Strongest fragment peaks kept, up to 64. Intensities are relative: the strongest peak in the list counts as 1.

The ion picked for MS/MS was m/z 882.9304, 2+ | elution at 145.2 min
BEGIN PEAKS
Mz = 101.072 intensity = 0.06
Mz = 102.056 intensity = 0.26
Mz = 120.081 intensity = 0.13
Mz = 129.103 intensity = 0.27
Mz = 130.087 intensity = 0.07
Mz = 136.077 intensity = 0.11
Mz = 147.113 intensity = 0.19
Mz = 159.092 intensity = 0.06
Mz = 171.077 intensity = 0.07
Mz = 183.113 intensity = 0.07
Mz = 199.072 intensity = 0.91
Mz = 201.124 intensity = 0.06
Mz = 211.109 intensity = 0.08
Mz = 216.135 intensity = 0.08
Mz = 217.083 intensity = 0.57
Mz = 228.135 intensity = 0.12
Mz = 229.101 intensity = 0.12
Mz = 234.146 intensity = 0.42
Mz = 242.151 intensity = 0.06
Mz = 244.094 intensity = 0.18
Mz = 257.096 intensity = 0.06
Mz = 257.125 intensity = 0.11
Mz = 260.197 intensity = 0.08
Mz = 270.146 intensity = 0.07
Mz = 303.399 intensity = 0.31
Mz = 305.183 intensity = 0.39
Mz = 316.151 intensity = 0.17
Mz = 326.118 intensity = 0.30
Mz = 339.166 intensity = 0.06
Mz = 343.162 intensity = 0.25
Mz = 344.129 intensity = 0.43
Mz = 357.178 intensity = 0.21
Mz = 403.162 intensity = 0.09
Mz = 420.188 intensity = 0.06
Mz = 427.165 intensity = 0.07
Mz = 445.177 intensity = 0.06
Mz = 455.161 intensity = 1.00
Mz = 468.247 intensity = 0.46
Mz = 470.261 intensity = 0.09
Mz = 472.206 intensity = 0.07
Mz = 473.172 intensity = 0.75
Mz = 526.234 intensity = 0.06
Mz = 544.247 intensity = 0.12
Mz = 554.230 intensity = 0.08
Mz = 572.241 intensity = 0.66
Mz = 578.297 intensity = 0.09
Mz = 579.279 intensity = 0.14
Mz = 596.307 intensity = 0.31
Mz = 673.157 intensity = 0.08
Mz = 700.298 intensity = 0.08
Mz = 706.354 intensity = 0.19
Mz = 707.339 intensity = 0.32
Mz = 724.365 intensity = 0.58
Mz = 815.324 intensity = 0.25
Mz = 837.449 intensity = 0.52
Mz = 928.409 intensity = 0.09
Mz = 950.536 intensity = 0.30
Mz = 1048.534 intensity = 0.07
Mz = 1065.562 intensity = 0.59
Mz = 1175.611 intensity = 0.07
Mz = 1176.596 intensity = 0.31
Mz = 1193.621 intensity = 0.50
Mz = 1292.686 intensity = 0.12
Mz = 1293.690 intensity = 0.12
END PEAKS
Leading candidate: C[Pyro-carbamidomethyl]LSEVQDLIQQYASK
Probability: 75%
Competing matches: none found
Measured neutral mass: 1763.846 Da
Ion assignments:
| m/z | ion |
|---|---|
| 101.072 | imm(Q) |
| 102.056 | imm(E) |
| 129.103 | y(1)-H2O |
| 130.087 | y(1)-NH3 |
| 136.077 | imm(Y) |
| 147.113 | y(1) |
| 183.113 | int(LS-H2O) |
| 199.072 | int(SE-H2O) |
| 201.124 | int(LS) |
| 216.135 | y(2)-H2O |
| 217.083 | int(SE) |
| 228.135 | int(VQ) |
| 229.101 | a(2) |
| 234.146 | y(2) |
| 242.151 | int(IQ) |
| 244.094 | int(QD) |
| 257.096 | b(2) |
| 257.125 | int(QQ) |
| 305.183 | y(3) |
| 316.151 | int(SEV) |
| 326.118 | b(3)-H2O |
| 339.166 | int(EVQ-H2O) |
| 343.162 | int(VQD) |
| 344.129 | b(3) |
| 357.178 | int(EVQ) |
| 420.188 | int(QQY) |
| 445.177 | a(4) |
| 455.161 | b(4)-H2O |
| 468.247 | y(4) |
| 470.261 | int(QDLI) |
| 472.206 | int(EVQD) |
| 473.172 | b(4) |
| 544.247 | a(5) |
| 554.230 | b(5)-H2O |
| 572.241 | b(5) |
| 578.297 | y(5)-H2O |
| 579.279 | y(5)-NH3 |
| 596.307 | y(5) |
| 700.298 | b(6) |
| 706.354 | y(6)-H2O |
| 707.339 | y(6)-NH3 |
| 724.365 | y(6) |
| 815.324 | b(7) |
| 837.449 | y(7) |
| 928.409 | b(8) |
| 950.536 | y(8) |
| 1048.534 | y(9)-NH3 |
| 1065.562 | y(9) |
| 1175.611 | y(10)-H2O |
| 1176.596 | y(10)-NH3 |
| 1193.621 | y(10) |
| 1292.686 | y(11) |
| 1293.690 | y(11) isotope |

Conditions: The material is from Drosophila melanogaster. The digest was prepared with trypsin. MS2 fragmentation method: HCD.